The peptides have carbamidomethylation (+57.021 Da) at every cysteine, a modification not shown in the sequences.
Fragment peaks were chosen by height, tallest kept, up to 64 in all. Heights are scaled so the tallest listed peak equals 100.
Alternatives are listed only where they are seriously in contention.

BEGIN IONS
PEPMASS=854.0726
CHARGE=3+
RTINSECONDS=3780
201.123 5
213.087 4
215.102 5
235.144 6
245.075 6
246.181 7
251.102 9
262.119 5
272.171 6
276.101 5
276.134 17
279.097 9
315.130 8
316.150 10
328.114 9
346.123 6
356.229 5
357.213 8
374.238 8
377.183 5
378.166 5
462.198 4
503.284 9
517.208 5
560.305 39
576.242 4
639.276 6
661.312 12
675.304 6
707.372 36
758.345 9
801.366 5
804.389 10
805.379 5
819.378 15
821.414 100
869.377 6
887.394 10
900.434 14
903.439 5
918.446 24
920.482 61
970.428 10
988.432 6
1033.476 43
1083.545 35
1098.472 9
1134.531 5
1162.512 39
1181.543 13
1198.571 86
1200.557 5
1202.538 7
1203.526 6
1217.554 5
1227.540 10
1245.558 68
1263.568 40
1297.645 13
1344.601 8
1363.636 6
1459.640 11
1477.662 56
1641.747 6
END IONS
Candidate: FQTFHGTVDETVDYVNFGEQVK
Estimated confidence: firm
Also possible: none close
Modified residues: none
Chemical formula: C116H166N28O38
Theoretical neutral mass: 2559.1918 Da
Precursor error: +1.6 ppm
Cleavages seen: 17 of 21
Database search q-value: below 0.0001
Taxon: Sordaria macrospora
Precursor neutral mass: 2559.196 Da
Interpreted peaks: 201.123 int(TV) | 215.102 int(VD) | 245.075 int(DE) | 246.181 y2 | 251.102 int(DY-28) | 262.119 int(NF) | 276.134 b2 | 279.097 int(DY) | 315.130 int(GEQ) | 316.150 int(TVD) | 328.114 int(DET-18) | 346.123 int(DET) | 356.229 y3-18 | 357.213 y3-17 | 374.238 y3 | 377.183 b3 | 378.166 int(VDY) | 462.198 int(FGEQ) | 503.284 y4 | 560.305 y5 | 661.312 b5 | 707.372 y6 | 801.366 b7-18 | 804.389 y7-17 | 819.378 b7 | 821.414 y7 | 900.434 b8-18 | 918.446 b8 | 920.482 y8 | 1033.476 b9 | 1083.545 y9 | 1134.531 y20-17^2+ | 1162.512 b10 | 1181.543 y10-17 | 1198.571 y10 | 1245.558 b11-18 | 1263.568 b11 | 1297.645 y11 | 1344.601 b12-18 | 1459.640 b13-18 | 1477.662 b13

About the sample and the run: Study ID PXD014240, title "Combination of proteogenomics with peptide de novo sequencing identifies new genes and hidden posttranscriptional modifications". Taxonomy: Sordaria macrospora. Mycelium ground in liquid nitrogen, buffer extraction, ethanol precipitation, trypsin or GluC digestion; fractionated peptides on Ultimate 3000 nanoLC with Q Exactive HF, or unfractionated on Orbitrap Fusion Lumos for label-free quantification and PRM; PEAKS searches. Conditions of this sample: strain: R19027 (wild type); genotype: wild type; genome: PRJNA391581; material: mycelium; time: 7 days; medium: BMM liquid medium; method: trypsin digestion, pH 8. Proteins were digested with trypsin.